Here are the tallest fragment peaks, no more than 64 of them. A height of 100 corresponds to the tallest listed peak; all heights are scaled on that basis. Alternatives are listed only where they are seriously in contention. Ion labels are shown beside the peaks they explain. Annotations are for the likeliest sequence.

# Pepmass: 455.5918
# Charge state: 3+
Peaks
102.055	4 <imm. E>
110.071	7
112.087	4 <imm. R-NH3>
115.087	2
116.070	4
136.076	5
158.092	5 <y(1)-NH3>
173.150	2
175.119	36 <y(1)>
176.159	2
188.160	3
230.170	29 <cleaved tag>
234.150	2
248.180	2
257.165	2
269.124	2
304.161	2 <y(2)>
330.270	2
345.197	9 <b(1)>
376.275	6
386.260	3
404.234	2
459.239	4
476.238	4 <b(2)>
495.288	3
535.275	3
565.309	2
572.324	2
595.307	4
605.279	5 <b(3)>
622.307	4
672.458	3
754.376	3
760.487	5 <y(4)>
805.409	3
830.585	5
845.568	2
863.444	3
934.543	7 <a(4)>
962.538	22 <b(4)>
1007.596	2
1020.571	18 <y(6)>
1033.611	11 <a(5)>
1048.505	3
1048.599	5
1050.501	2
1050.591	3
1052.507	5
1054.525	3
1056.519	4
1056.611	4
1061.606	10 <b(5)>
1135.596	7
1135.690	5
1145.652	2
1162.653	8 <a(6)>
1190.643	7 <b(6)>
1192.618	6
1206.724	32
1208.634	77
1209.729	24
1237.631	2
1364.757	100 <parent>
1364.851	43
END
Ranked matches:
* [+229.1629]-DMEK[+229.1629]VER (0.99)
Molecular formula: C52[13C]8H103N13[15N]2O18S; Calculated mass: 1363.7535 Da; Explained intensity: 48%; Backbone bonds with an ion: 6 of 6; Source protein: Pleckstrin homology domain-containing family A member 7 (PLEKHA7, Q6IQ23); Location: 292-298; Taxon: Homo sapiens; Precursor neutral mass: 1363.754 Da; Stretches of unproven order: none

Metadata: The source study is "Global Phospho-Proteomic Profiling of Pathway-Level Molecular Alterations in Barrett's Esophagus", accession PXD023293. Material from Homo sapiens was analysed. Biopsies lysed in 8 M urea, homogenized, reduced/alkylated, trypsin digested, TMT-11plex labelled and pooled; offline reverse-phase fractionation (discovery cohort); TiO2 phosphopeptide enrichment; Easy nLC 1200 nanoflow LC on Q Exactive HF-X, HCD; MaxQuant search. Recorded for this sample: material: esophageal biopsy; multiplexed: Barrett's esophagus, paired adjacent normal and non-Barrett's control biopsies. The enzyme used for digestion was trypsin. Spectra were acquired on Q Exactive HF-X. Multiply charged fragments may be listed at their singly charged m/z, since the data were charge-deconvoluted.